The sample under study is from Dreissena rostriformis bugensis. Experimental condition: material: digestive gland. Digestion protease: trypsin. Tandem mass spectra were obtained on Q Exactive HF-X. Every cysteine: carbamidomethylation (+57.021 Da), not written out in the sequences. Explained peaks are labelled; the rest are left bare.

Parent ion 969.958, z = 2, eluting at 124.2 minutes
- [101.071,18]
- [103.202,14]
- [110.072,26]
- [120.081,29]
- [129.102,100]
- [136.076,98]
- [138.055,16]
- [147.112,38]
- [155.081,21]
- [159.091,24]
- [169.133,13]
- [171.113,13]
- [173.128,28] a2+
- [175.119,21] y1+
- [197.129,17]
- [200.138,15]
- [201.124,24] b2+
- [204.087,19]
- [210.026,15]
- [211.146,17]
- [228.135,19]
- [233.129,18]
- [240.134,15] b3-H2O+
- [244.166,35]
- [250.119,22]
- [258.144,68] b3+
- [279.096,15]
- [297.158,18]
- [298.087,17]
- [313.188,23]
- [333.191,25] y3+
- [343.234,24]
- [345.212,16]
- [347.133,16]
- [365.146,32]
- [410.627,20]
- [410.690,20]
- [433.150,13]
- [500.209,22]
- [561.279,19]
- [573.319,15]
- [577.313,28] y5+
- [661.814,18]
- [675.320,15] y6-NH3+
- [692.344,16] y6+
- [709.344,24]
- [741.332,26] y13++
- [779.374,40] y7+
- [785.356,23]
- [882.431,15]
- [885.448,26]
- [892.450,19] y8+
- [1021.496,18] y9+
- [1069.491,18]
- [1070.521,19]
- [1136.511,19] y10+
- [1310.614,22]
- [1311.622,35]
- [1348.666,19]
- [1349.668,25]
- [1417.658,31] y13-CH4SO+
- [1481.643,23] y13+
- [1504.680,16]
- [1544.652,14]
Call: SIGISPTM[+15.9949]DEISDMLGTR
Confidence: near certain, 99%
Other contenders: none found
Intensity explained: 27%; Backbone bonds with an ion: 11 of 17; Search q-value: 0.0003; From protein: EF-hand domain-containing protein (DPMN_095713, A0A9D4L7Y8); Precursor neutral mass: 1937.901 Da